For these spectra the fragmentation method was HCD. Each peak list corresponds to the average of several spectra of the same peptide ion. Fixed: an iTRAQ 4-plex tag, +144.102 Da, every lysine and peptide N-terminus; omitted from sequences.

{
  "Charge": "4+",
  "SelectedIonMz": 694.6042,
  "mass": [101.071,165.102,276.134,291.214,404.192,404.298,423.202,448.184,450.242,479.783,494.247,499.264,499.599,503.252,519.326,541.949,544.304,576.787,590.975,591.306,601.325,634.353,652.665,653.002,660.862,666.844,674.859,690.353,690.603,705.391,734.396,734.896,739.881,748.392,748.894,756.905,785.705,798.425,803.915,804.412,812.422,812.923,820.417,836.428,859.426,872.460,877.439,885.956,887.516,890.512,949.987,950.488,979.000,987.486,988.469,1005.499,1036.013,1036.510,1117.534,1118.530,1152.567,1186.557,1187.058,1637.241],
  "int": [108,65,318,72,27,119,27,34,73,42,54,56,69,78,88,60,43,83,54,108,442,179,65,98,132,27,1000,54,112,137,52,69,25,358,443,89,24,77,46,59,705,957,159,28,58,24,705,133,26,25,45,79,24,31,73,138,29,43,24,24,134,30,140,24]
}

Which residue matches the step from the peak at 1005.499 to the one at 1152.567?
Gap: 147.068 | Match: phenylalanine (F) | Residue mass: 147.068

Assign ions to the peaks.
291.214 is y1, 404.298 is y2, 519.326 is y3, 634.353 is y4, 705.391 is y5, 820.417 is y6, 877.439 is y7, 1005.499 is y8, 503.252 is y8^2, 1152.567 is y9, 576.787 is y9^2, 887.516 is b5, 479.783 is b6^2, 544.304 is b7^2, 601.325 is b8^2, 674.859 is b9^2, 748.392 is b10^2, 812.422 is b11^2, 885.956 is b12^2, 949.987 is b13^2, 1036.013 is b15^2, 1186.557 is b18^2, 859.426 is y7-H2O, 987.486 is y8-H2O, 988.469 is y8-NH3, 494.247 is y8-H2O^2, 739.881 is b10-NH3^2, 803.915 is b11-NH3^2, 690.353 is precursor-NH3^4, 276.134 is FQ internal, 404.192 is QFQ internal, 423.202 is FFQ internal, 448.184 is FQGD internal, 101.071 is imm(Q), 690.603 is precursor-NH3^4+i, 748.894 is b10^2+i, 804.412 is b11-NH3^2+i, 812.923 is b11^2+i, 950.488 is b13^2+i, 1036.510 is b15^2+i

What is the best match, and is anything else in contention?
KNLQDAENFFQFQGDADDLK
Match confidence: 99%

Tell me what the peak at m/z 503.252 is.
The identity of the m/z 503.252 peak is y8^2: the last 8 residues (QGDADDLK), charge 2+.

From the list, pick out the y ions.
y1, y2, y3, y4, y5, y6, y7, y8 and y9.

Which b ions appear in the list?
b5, b6, b7, b8, b9, b10, b11, b12, b13, b15 and b18.